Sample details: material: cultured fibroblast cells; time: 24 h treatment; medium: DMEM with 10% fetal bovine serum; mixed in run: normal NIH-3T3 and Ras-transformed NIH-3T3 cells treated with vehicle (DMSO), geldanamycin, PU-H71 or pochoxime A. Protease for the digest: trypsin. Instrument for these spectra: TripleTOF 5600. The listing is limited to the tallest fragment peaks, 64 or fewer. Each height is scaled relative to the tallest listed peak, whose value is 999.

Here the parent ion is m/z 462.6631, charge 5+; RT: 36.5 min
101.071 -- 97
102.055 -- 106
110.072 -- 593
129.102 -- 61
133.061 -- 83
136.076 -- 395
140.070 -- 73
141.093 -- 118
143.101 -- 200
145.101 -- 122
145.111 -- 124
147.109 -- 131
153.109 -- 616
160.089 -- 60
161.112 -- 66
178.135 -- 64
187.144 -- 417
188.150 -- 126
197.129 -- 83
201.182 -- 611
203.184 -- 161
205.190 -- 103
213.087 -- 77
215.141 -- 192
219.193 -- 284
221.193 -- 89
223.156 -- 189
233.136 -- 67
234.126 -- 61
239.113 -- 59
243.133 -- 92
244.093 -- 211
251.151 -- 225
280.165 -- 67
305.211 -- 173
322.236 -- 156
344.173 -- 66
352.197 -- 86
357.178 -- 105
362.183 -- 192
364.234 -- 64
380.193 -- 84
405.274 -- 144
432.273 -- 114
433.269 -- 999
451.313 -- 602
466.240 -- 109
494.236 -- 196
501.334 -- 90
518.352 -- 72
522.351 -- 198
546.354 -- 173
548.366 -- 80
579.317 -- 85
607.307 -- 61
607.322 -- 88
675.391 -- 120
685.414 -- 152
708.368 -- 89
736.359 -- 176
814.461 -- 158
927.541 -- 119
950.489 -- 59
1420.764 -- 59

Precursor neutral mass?
Evaluating 5 × (m/z − 1.00728) gives 2308.279 Da.

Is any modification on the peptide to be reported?
Yes. Present: an iTRAQ 8-plex tag on the N-terminus and an iTRAQ 8-plex tag on K14.

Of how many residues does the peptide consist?
The peptide has 14 residues.

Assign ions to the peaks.
101.071 → imm. Q
102.055 → imm. E
110.072 → imm. H
136.076 → imm. Y
305.211 → intact tag
362.183 → int HLE-H2O
364.234 → int LHL
380.193 → int HLE
405.274 → a1
433.269 → b1
451.313 → y1
494.236 → int DQLH
518.352 → a2
522.351 → y2
546.354 → b2
675.391 → b3
685.414 → y3
814.461 → y4
927.541 → y5
1420.764 → y9

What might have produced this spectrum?
(itraq8)-QLETIDQLHLEYAK(itraq8)
Confidence: firm, 99%
Alternative assignments: none

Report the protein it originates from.
Alpha-actinin-4 (Actn4, P57780), residues 523 to 536.

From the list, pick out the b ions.
b1, b2 and b3.